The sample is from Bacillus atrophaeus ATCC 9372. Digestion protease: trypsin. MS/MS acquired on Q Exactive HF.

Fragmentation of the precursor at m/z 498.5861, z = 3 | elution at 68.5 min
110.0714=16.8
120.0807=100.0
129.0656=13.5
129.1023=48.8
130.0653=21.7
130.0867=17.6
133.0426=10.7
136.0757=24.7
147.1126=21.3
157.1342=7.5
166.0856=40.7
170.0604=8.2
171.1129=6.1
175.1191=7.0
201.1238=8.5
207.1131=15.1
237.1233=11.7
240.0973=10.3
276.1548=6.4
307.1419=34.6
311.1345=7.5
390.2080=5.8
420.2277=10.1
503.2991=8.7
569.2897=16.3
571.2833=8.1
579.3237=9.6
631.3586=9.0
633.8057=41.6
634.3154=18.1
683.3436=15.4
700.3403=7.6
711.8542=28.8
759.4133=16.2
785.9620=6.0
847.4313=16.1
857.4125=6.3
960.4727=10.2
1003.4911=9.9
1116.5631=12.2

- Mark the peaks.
  imm. F at 120.0807, b2 at 129.0656, y1-H2O at 129.1023, y1-NH3 at 130.0867, imm. C(cam) at 133.0426, y1 at 147.1126, y2 at 307.1419, y3 at 420.2277, y9²⁺ at 569.2897, y10²⁺ at 633.8057, y11²⁺ at 683.3436, y12²⁺ at 711.8542

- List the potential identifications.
  #1 AGVEIRGDEFIC(cam)K (very high, 99%)

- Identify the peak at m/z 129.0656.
  Peak at m/z 129.0656, assigned b2: the first 2 residues (AG), charge 1+.

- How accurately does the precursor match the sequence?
  Referenced to the computed m/z of 498.5854, the error is +1.4 ppm.

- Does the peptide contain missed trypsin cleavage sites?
  1 skipped, after R6.